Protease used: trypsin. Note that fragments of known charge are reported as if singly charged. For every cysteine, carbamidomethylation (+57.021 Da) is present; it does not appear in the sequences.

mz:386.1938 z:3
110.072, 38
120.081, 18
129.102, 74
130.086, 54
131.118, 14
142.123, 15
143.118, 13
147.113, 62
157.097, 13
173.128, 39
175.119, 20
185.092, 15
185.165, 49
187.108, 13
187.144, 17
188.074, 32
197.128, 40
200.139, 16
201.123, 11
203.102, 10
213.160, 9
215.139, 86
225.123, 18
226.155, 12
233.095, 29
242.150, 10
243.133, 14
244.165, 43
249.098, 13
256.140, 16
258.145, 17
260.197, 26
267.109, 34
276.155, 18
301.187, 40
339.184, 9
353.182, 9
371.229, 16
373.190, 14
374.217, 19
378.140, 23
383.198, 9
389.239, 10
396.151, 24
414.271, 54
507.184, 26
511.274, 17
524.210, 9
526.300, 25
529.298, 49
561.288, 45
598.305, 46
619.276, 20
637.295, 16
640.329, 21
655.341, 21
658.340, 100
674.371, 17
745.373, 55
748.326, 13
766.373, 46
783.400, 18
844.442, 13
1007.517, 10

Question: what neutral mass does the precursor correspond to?
The neutral mass is 1155.560 Da, from (m/z − 1.00728) × 3.

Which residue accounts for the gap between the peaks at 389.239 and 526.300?
Subtraction gives 137.061, which matches the residue mass of histidine (H) (137.059).

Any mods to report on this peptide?
No modification to report.

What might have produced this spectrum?
MELQEHEIK (confidence 99%)

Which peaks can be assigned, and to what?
{"y1+": 147.113, "y2+": 260.197, "y3+": 389.239, "y4+": 526.300, "y5+": 655.341, "y6+": 783.400, "y1-H2O+": 129.102, "y1-NH3+": 130.086, "y3-H2O+": 371.229, "y6-NH3+": 766.373, "y6-H2O++": 383.198, "y8-H2O+": 1007.517, "a2+": 233.095, "int. EHE-H2O": 378.140, "int. EHE": 396.151, "int. QEHE": 524.210, "H immonium": 110.072}